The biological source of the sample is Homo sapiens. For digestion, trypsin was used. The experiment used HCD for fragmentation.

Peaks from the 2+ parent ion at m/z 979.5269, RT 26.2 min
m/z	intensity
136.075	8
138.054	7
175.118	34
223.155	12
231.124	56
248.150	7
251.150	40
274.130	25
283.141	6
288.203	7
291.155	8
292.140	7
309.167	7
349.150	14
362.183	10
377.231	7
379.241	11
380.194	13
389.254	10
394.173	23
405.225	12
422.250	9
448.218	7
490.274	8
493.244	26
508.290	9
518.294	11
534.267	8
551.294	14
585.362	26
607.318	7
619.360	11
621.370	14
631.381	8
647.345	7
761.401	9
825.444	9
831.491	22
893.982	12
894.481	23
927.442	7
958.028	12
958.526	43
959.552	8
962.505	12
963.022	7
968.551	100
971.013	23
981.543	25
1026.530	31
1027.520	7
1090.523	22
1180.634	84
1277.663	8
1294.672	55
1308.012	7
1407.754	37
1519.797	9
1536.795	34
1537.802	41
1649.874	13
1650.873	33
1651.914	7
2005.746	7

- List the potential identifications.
  1. (carb)-KHLEINPDHSIIETLR (high)

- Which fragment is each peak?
  y1 175.12
internal HL-CO 223.16
internal HL 251.15
y2 288.20
b2-H2O 291.16
b2-NH3 292.14
b2 309.17
internal HLE-H2O 362.18
internal HLE 380.19
y3 389.25
b3-NH3 405.23
b3 422.25
y4 518.29
b4-NH3 534.27
b4 551.29
y5 631.38
b5-NH3 647.35
b6-NH3 761.40
y14^2 825.44
y7 831.49
y15^2 893.98
y15^2 M+1 894.48
y8 968.55
precursor-NH3^2 971.01
y10 1180.63
y11-NH3 1277.66
y11 1294.67
y12 1407.75
y13-NH3 1519.80
y13 1536.80
y13 M+1 1537.80
y14 1649.87

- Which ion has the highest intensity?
  You are looking at y8 at m/z 968.551, which corresponds to the last 8 residues (HSIIETLR), charge 1+.

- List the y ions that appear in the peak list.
  y1, y2, y3, y4, y5, y7, y8, y10, y11, y12, y13, y14 and y15.

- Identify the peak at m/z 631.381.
  The peak at m/z 631.381 is assigned to y5, which represents the last 5 residues (IETLR), charge 1+.